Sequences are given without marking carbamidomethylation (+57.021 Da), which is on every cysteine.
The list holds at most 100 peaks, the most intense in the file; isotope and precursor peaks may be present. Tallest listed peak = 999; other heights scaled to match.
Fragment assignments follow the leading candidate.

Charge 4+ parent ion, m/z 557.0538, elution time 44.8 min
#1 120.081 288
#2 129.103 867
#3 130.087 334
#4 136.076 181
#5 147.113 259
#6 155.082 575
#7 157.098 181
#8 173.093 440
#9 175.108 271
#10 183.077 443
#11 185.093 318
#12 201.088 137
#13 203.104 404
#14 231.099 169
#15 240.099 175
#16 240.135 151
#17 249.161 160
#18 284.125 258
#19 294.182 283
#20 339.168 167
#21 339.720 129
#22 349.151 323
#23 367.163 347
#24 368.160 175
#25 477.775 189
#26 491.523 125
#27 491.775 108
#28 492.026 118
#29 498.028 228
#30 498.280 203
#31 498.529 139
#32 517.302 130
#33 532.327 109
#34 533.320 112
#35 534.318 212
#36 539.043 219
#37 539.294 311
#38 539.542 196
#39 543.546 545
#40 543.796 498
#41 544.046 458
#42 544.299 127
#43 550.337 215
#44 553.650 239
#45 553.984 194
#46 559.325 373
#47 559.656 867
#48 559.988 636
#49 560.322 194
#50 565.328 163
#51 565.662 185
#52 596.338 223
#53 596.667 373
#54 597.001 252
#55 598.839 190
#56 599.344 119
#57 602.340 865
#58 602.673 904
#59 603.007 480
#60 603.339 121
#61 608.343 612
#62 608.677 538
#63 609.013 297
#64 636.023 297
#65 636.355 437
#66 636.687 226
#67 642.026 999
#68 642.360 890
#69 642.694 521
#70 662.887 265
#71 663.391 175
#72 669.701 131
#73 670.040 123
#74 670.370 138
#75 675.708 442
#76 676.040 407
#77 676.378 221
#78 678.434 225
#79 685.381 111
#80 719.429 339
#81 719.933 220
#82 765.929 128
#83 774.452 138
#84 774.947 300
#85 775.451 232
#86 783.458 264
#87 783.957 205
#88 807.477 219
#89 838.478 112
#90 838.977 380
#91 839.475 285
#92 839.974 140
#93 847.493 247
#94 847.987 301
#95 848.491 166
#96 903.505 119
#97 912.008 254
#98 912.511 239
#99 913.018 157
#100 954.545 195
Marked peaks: y_1 +K = 147.11; y_2 +F = 294.18; y_4 +QK = 550.34; y_5 +K = 678.43; y_5^2 = 339.72; y_6 +E = 807.48; y_7 +F = 954.55; y_7^2 = 477.78; y_8^2 +L = 534.32; y_9^2 +E = 598.84; y_10^2 +K = 662.89; y_11^2 +L = 719.43; y_12^2 +Q = 783.46; y_13^2 +Q = 847.49; y_13^3 = 565.33; y_14^2 +E = 912.01; y_14^3 = 608.34; y_15^3 +T = 642.03; y_16^3 +T = 675.71; b_2 +EA = 201.09; y_1-H2O = 129.10; y_1-NH3 = 130.09; y_4-H2O = 532.33; y_12-H2O^2 = 774.45; y_12-NH3^2 = 774.95; y_13-H2O^2 = 838.48; y_13-NH3^2 = 838.98; b_2-H2O = 183.08; b_3-H2O = 284.13; a_2 = 173.09; imm F = 120.08; y_13^3 M+1 = 565.66; y_9^2 M+1 = 599.34; y_14^3 M+1 = 608.68; y_14^3 M+2 = 609.01; y_15^3 M+1 = 642.36; y_15^3 M+2 = 642.69; y_10^2 M+1 = 663.39; y_16^3 M+1 = 676.04; y_16^3 M+2 = 676.38; y_11^2 M+1 = 719.93; y_12-NH3^2 M+1 = 775.45; y_12^2 M+1 = 783.96; y_13-NH3^2 M+1 = 839.48; y_13-NH3^2 M+2 = 839.97; y_13^2 M+1 = 847.99; y_13^2 M+2 = 848.49; y_14^2 M+1 = 912.51; y_14^2 M+2 = 913.02
Plausible peptides:
1. EATTEQQLKELFEKQKFK (prob. 0.99)
Molecular formula: C100H161N25O32
Explained intensity: 50%
Bond coverage: 15 of 17
Source protein: Betaine--homocysteine S-methyltransferase 1 (BHMT, Q93088)
Position in protein: 387-404
Organism: Homo sapiens
Precursor neutral mass: 2224.186 Da
Stretches of unproven order: E1-A2, Q15-K16

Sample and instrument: This sample is of Homo sapiens origin. The enzyme used for digestion was trypsin. Fragmentation | HCD.